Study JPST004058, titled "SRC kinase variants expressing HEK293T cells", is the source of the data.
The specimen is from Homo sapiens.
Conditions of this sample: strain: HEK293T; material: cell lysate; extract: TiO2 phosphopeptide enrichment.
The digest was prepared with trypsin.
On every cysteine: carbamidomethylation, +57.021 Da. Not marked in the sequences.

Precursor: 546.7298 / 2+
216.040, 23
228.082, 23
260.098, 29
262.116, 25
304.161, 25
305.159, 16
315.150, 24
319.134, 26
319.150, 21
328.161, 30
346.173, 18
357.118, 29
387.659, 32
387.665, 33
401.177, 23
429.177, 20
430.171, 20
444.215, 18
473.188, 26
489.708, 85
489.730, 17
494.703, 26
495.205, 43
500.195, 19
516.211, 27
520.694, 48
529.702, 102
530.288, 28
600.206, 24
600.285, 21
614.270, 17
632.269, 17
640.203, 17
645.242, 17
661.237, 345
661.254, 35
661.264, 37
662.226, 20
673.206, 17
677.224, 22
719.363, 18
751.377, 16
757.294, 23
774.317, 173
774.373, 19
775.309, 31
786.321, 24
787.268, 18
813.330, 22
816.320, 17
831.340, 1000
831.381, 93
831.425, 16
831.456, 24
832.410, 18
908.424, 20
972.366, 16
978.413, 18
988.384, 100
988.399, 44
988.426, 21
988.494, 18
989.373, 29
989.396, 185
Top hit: NFGLY(+79.97)NER (secure, 99%)
Formula: C45H66N13O17P
Precursor mass error: +1.2 ppm
Intensity explained: 54%
Cleavages seen: 5 of 7
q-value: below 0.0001
Stretches of unproven order: Y5-N6, E7-R8
Fragment matches: 262.116 = b(2), 304.161 = y(2), 319.134 = b(3), 357.118 = internal LY(+79.97), 387.665 = y(5)++, 401.177 = y(3)-NH3, 489.708 = y(7)++, 600.206 = internal LY(+79.97)NE, 661.237 = y(4), 757.294 = y(5)-NH3, 774.317 = y(5), 813.330 = y(6)-H2O, 831.340 = y(6), 978.413 = y(7)